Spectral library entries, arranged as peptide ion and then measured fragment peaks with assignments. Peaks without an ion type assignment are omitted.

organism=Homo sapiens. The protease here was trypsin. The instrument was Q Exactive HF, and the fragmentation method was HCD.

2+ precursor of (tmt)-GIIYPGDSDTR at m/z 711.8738
112.0873	3	imm(R-NH3)
136.0757	8	imm(Y)
158.0927	3	y1-NH3
175.1188	15	y1
230.1697	21	tag ion
259.1403	4	y2-NH3
276.1661	100	y2
287.1911	6	b1
372.2819	6	a2
400.2749	12	b2
472.1684	2	internal PGDSD
478.2248	14	y4
485.3662	2	a3
513.3599	15	b3
648.4319	2	a4
676.4236	16	b4
747.3259	6	y7
910.3960	4	y8
945.5225	10	b7
1023.4778	4	y9
1147.5833	19	b9
ID confidence: high, 99%

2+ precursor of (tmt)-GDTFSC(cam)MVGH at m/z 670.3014
104.0531	15	imm(M)
110.0714	49	imm(H)
120.0807	11	imm(F)
133.0429	11	imm(C(cam))
156.0766	100	y1
195.0876	14	y2-H2O
213.0977	87	y2
230.1696	17	tag ion
312.1653	13	y3
402.2171	6	b2
503.2672	3	b3
650.3345	5	b4
737.3654	3	b5
869.4048	3	a6
897.3982	17	b6
1000.4360	7	a7
1028.4371	23	b7
1099.5078	4	a8
1127.5051	13	b8
1184.5288	14	b9
ID confidence: high, 99%

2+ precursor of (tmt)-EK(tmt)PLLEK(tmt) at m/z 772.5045
230.1703	100	tag ion
331.2177	4	a1
359.2134	17	b1
376.2760	44	y1
505.3181	13	y2
593.4017	22	y6++
618.4044	6	y3
688.4761	7	a2
716.4720	32	b2
763.4986	8	precursor-H2O++
764.0032	8	precursor-H2O++ iso1
828.5408	43	y5
926.6113	6	b4
1039.6906	8	b5
1168.7374	21	b6
1185.7994	11	y6
ID confidence: fairly high, 95%

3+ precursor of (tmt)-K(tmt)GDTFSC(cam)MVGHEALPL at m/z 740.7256
102.0554	9	imm(E)
104.0531	8	imm(M)
110.0713	64	imm(H)
120.0807	35	imm(F)
132.1016	6	y1
133.0428	15	imm(C(cam))
229.1541	100	y2
230.1699	22	tag ion
342.2382	5	y3
380.2404	9	b3++
693.3508	10	b8++
742.8851	13	b9++
771.3898	25	b10++
839.9238	5	b11++
904.4423	16	b12++
939.9650	16	b13++
ID confidence: high, 99%